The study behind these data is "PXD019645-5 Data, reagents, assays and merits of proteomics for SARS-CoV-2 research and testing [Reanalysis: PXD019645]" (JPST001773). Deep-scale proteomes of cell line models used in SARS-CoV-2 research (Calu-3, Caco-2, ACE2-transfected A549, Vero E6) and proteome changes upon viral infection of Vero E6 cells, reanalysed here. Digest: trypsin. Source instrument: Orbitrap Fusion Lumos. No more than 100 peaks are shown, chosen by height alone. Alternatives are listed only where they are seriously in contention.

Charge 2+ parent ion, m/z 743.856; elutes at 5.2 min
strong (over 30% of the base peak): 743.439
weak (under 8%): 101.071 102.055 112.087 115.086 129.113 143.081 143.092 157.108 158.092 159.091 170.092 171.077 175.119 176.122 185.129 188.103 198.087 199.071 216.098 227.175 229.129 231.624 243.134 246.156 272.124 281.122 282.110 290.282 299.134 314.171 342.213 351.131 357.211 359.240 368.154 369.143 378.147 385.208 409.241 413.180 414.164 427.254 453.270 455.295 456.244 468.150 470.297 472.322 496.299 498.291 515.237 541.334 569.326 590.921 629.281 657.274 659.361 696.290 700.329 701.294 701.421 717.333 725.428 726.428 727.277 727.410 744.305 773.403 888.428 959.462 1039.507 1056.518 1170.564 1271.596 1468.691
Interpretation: QSTNPADNYHLAR
Confidence: 99%
Modified residues: none | Elemental formula: C62H95N21O22 | Share of listed intensity explained: 12% | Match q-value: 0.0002 | Residues whose order the peaks leave open: Q1-S2
Ion assignments: 101.07 a1+; 112.09 Imm-R-NH3; 129.11 Imm-R; 157.11 y1-H2O+; 158.09 y1-NH3+; 175.12 y1+; 176.12 y1+ isotope; 185.13 internal LA; 188.10 a2+; 198.09 b2-H2O+; 199.07 b2-NH3+; 216.10 b2+; 229.13 y2-NH3+; 246.16 y2+; 299.13 b3-H2O+; 342.21 y3-NH3+; 359.24 y3+; 413.18 b4-H2O+; 414.16 b4-NH3+; 496.30 y4+; 659.36 y5+; 696.29 b7-H2O+; 773.40 y6+; 888.43 y7+; 959.46 y8+; 1056.52 y9+; 1170.56 y10+